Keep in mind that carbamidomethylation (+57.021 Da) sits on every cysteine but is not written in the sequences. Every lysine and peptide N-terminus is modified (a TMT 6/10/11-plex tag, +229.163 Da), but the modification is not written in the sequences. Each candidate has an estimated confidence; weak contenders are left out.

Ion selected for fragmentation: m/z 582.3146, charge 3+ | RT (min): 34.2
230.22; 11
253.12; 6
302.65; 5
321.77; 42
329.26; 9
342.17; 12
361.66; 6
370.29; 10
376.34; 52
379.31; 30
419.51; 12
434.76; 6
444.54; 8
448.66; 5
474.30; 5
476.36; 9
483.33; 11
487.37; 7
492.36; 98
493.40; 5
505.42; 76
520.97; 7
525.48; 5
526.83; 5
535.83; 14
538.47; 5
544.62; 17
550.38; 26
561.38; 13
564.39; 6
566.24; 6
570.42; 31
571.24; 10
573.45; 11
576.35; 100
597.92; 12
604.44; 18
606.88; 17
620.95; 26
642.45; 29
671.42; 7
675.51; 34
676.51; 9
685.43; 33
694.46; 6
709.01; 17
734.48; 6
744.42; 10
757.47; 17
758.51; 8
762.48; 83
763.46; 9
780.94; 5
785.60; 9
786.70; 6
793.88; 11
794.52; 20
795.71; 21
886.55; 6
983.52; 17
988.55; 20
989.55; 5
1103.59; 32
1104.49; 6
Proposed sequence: VFQASPEDHEK - confident
Mods: only the fixed ones; Formula: C72[13C]8H123N17[15N]2O24; Monoisotopic mass: 1743.9197 Da; Share of listed intensity explained: 62%; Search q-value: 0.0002; Protein match: Large ribosomal subunit protein uL30m (MRPL30, Q8TCC3); Position in protein: 45-55; Order not fixed by the main ion series: none
Explained peaks: 321.77 [y3^2], 329.26 [b1], 376.34 [y1], 379.31 [y4^2], 434.76 [y5-H2O^2], 476.36 [b2], 483.33 [y6-H2O^2], 487.37 [y2-H2O], 492.36 [y6^2], 505.42 [y2], 526.83 [y7-H2O^2], 535.83 [y7^2], 604.44 [b3], 620.95 [b9^2], 642.45 [y3], 675.51 [b4], 676.51 [b4 iso1], 685.43 [b10^2], 709.01 [y10^2], 757.47 [y4], 758.51 [y4 iso1], 762.48 [b5], 763.46 [b5 iso1], 886.55 [y5], 983.52 [y6], 988.55 [b7], 989.55 [b7 iso1], 1103.59 [b8], 1104.49 [b8 iso1]

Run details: This one is from Homo sapiens. Sample conditions: run type: fraction series; strain: Jurkat; material: cells; health: T-cell acute lymphoblastic leukemia cell line; time: 4 hours; tmt channels: vehicle (DMSO) x3, ALV1 1 µM, ALV2 1 µM; fraction: 9. Protein digestion was performed with trypsin. The instrument was Orbitrap Fusion Lumos, and the fragmentation method was CID. Fragment tolerance: 0.5 m/z.